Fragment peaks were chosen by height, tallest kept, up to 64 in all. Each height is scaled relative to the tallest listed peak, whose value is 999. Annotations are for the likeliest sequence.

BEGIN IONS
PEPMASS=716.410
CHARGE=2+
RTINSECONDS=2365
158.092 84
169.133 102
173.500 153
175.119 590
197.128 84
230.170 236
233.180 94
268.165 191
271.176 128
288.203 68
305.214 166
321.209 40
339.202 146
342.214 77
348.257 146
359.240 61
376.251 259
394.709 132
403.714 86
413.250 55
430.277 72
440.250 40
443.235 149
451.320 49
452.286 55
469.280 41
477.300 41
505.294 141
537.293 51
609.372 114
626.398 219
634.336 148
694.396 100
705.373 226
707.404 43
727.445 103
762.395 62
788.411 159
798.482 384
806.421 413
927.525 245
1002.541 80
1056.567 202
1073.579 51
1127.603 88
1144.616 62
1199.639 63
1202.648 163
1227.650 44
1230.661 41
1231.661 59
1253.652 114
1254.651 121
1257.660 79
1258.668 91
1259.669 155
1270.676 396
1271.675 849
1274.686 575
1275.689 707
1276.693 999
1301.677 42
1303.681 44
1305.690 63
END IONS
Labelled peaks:
y1: 175.119
y2: 288.203
y3: 359.240
y4: 430.277
y6: 626.398
y7: 727.445
y8: 798.482
y9: 927.525
y10: 1056.567
b1: 376.251
b2: 505.294
b3: 634.336
b4: 705.373
b5: 806.421
b7: 1002.541
b8: 1073.579
b9: 1144.616
y1-NH3: 158.092
y2-NH3: 271.176
y3-NH3: 342.214
y4-NH3: 413.250
y6-NH3: 609.372
b5-H2O: 788.411
a1: 348.257
a2: 477.300
parent-H2O++: 707.404
internal PVA: 268.165
internal PVAA: 339.202
internal PVAAL: 452.286
intact tag: 305.214
Proposed sequence: (+304.21)-AEEATPVAALR 99%
Calculated monoisotopic mass: 1430.8054 Da
Intensity explained: 44%
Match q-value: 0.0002
Observed mass: 1430.805 Da

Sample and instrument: Sample: Rattus norvegicus. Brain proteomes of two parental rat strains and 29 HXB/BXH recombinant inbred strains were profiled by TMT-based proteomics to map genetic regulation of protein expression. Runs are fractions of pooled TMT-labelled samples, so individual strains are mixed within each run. Recorded for this sample: material: whole brain. Cleaved with trypsin. The instrument was Orbitrap Fusion, and the fragmentation method was HCD.